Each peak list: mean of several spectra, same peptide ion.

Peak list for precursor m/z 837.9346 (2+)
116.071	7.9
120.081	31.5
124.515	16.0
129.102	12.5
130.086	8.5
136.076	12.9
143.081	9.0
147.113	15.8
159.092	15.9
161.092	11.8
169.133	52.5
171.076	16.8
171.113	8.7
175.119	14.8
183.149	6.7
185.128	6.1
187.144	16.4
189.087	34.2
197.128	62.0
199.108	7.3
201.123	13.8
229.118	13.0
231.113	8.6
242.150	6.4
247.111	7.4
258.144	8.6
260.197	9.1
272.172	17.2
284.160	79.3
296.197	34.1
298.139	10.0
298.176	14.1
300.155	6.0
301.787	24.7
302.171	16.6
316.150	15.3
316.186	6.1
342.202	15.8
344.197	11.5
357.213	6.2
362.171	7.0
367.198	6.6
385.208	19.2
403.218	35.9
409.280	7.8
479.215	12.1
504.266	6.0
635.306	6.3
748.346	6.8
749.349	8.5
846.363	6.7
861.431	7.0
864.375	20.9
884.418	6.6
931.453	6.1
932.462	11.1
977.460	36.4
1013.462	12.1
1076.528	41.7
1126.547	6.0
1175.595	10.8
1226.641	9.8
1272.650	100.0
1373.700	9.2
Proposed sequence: STLTPVVIS[Formyl]NMDEIK
Confidence: confident, 99%
Monoisotopic mass: 1673.8546 Da
Share of listed intensity explained: 66%
Bond coverage: 12 of 14
Protein: PTS system glucose-specific EIIA component (crr, P69783)
Location: 134-148
Protein's organism: Escherichia coli
Residues the ladder does not order: S1-T2, D12-E13
Peak identities: 1272.650 -> y11 | 284.160 -> b3-H2O | 197.128 -> internal PV | 169.133 -> internal PV-CO | 1076.528 -> y9 | 977.460 -> y8 | 403.218 -> b4 | 189.087 -> b2 | 296.197 -> internal PVV | 864.375 -> y7 | 385.208 -> b4-H2O | 171.076 -> b2-H2O | 302.171 -> b3 | 147.113 -> y1 | 298.176 -> internal TPV | 201.123 -> internal IS[Formyl]-CO | 229.118 -> internal IS[Formyl] | 129.102 -> y1-H2O | 161.092 -> a2 | 1175.595 -> y10 | 1373.700 -> y12 | 260.197 -> y2 | 171.113 -> internal TP-CO | 749.349 -> y6 | 130.086 -> y1-NH3 | 409.280 -> internal PVVI | 199.108 -> internal TP | 846.363 -> y7-H2O | 635.306 -> y5 | 316.186 -> internal TLT | 504.266 -> y4

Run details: The sample under study is from Escherichia coli. Fragmentation was carried out by HCD.